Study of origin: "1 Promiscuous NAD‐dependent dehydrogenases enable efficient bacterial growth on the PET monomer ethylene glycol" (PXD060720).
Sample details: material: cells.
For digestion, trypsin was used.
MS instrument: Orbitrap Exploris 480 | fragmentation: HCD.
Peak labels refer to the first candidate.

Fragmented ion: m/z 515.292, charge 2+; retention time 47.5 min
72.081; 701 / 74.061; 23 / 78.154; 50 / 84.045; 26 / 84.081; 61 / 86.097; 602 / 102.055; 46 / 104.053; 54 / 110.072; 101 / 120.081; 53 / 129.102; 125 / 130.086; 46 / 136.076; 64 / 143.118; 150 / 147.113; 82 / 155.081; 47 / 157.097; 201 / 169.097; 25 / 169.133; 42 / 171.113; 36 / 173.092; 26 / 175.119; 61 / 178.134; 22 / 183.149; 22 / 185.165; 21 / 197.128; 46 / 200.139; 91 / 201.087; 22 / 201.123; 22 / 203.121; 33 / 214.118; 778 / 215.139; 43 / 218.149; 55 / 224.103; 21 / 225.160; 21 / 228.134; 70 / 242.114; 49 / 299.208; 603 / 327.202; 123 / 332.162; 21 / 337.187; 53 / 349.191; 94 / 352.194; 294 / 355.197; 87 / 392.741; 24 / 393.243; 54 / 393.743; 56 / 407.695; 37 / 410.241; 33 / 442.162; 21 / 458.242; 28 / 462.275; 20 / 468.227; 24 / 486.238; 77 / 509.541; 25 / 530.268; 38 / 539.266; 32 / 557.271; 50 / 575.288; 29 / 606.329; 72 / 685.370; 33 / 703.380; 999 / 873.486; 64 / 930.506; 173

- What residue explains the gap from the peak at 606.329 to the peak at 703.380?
  Observed difference: 97.051. Matching residue: proline (P). Residue mass: 97.053.

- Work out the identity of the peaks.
  y1 +K at 147.113; y2 +A at 218.149; y3 +M at 349.191; y4 +I at 462.275; y6 +GS at 606.329; y7 +P at 703.380; y7++ at 352.194; y9 +GL at 873.486; y10 +G at 930.506; b2 +VG at 157.097; b3 +G at 214.118; b4 +L at 327.202; y1-NH3 at 130.086; y2-H2O at 200.139; y2-NH3 at 201.123; y3-NH3 at 332.162; y7-H2O at 685.370; a2 at 129.102; a4 at 299.208; internal GL-CO at 143.118; internal PG at 155.081; internal GL at 171.113; internal PGS-H2O at 224.103; internal GGL at 228.134; internal PGS at 242.114; internal LPGS at 355.197; internal PGSIM at 486.238; internal PGSIMA at 557.271; immonium V at 72.081; immonium K-NH3 at 84.081; immonium L/I at 86.097; immonium M at 104.053

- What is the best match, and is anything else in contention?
  VGGLPGSIMAK, probability 99%